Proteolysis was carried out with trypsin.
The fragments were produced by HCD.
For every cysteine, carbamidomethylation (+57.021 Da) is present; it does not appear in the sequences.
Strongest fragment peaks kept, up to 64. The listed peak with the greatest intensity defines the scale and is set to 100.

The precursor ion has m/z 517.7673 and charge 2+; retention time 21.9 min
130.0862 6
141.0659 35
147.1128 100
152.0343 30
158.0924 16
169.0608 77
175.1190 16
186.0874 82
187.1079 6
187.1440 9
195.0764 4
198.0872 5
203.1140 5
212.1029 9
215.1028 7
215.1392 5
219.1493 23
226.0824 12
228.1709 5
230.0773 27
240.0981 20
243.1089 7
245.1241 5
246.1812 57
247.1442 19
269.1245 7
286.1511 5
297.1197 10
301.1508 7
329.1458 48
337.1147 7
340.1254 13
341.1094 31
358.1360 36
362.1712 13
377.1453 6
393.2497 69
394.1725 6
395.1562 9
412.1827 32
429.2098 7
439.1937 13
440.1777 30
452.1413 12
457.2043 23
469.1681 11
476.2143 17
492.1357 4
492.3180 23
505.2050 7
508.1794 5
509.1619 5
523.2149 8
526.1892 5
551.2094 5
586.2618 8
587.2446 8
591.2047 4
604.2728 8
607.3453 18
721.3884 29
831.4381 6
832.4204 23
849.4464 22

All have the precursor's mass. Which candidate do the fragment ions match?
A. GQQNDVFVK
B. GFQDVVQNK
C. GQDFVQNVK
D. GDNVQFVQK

The peptide is GQQNDVFVK (A).

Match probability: 99%
Assigned peaks: 147.1128 = y1, 246.1812 = y2, 393.2497 = y3, 492.3180 = y4, 607.3453 = y5, 721.3884 = y6, 849.4464 = y7, 186.0874 = b2, 130.0862 = y1-NH3, 228.1709 = y2-H2O, 831.4381 = y7-H2O, 832.4204 = y7-NH3, 169.0608 = b2-NH3, 297.1197 = b3-NH3, 526.1892 = b5-NH3, 158.0924 = a2, 286.1511 = a3, 187.1079 = int. DV-CO, 215.1028 = int. DV, 219.1493 = int. VF-CO, 230.0773 = int. ND, 243.1089 = int. QN, 247.1442 = int. VF, 329.1458 = int. NDV, 358.1360 = int. QND, 362.1712 = int. DVF, 457.2043 = int. QNDV, 476.2143 = int. NDVF